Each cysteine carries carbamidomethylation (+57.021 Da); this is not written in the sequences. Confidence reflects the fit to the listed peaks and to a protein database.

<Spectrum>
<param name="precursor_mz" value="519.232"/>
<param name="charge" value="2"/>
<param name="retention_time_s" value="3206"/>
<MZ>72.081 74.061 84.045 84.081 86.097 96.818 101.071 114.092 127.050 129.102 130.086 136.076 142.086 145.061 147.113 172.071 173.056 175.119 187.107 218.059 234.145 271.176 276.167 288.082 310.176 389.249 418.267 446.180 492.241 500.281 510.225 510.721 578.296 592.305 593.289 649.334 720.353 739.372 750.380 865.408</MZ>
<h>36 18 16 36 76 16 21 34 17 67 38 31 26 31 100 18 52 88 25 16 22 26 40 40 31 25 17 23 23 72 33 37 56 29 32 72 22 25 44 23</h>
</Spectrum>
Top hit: N(deam)GDTACSAIK (strong, 95%)
Modified residues: deamidation on N1
Share of listed intensity explained: 51%
Cleavages seen: 6 of 9
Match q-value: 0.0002
Measured neutral mass: 1036.449 Da
Fragment assignments: imm T at 74.061 | imm K-NH3 at 84.081 | imm L/I at 86.097 | y1-H2O at 129.102 | y1-NH3 at 130.086 | a2 at 145.061 | y1 at 147.113 | b2 at 173.056 | b3 at 288.082 | y4 at 418.267 | precursor-H2O(2+) at 510.225 | precursor-NH3(2+) at 510.721 | y5 at 578.296 | y6 at 649.334 | y7 at 750.380 | y8 at 865.408

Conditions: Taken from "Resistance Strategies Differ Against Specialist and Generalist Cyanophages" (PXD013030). Sample details: organism: Synechococcus; treatment: uninfected. Enzyme: trypsin. Acquisition: HCD on Q Exactive.